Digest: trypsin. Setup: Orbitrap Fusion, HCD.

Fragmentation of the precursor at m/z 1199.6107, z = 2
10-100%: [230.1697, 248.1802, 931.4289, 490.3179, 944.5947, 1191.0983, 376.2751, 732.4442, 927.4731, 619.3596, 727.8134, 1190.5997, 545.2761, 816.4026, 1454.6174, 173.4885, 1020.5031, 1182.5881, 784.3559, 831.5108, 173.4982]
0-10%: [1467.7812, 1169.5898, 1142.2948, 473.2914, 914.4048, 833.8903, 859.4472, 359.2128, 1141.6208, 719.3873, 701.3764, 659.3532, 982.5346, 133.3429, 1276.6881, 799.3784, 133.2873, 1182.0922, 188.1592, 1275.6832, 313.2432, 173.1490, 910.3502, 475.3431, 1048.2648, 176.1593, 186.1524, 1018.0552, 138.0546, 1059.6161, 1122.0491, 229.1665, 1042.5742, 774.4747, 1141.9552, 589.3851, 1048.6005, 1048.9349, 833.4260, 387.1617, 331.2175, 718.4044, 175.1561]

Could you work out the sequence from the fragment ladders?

Precursor: m/z 1199.6107; charge: 2+; neutral mass: 2397.207 Da.

y-ion ladder, read starting at the C-terminus, from H2O plus a proton (19.018):
y1 376.2751: +357.2573 = K(+229.16)
y2 490.3179: +114.0428 = N
y3 619.3596: +129.0417 = E
y4 732.4442: +113.0846 = L/I
y5 831.5108: +99.0666 = V
y6 944.5947: +113.0839 = L/I
y7 1059.6161: +115.0214 = D
y(n) 1467.7812: +408.1651 = residues left unassigned
Difference between MH+ and the last y ion: 930.43 = residues left unassigned

b ions: N-terminus first, starting mass one proton (1.007):
b1 359.2128: +358.2055 = E with the terminal +229.16
b(n) 545.2761: +186.0633 = possibly W, or A + D, or E + G (order not shown)
b(n) 701.3764: +156.1003 = R
b(n) 816.4026: +115.0262 = D
b(n) 931.4289: +115.0263 = D
b(n) 1454.6174: +523.1885 = residues left unassigned

These singly charged ions give only part of the sequence: [TMT6plex]-E<186.0633>RDD<408.1651>DLVLENK[TMT6plex]. Mass does not tell L from I, so L stands for either.

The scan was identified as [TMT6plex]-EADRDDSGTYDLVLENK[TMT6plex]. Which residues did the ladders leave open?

AD accounts for the 186.0633 gap (calc. 186.064).
SGTY accounts for the 408.1651 gap (calc. 408.164).
Calculated mass 2397.207 Da; observed 2397.207 Da.

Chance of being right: 99%
Peak annotations: 376.2751 [y_1]; 490.3179 [y_2]; 619.3596 [y_3]; 732.4442 [y_4]; 831.5108 [y_5]; 944.5947 [y_6]; 1059.6161 [y_7]; 1467.7812 [y_11]; 927.4731 [y_14(2+)]; 1020.5031 [y_16(2+)]; 359.2128 [b_1]; 545.2761 [b_3]; 701.3764 [b_4]; 816.4026 [b_5]; 931.4289 [b_6]; 1454.6174 [b_11]; 727.8134 [b_11(2+)]; 784.3559 [b_12(2+)]; 833.8903 [b_13(2+)]; 473.2914 [y_2-NH3]; 799.3784 [b_5-NH3]; 914.4048 [b_6-NH3]; 331.2175 [a_1]; 1190.5997 [parent-H2O(2+)]; 1191.0983 [parent-NH3(2+)]; 387.1617 [internal DRD]; 230.1697 [whole tag]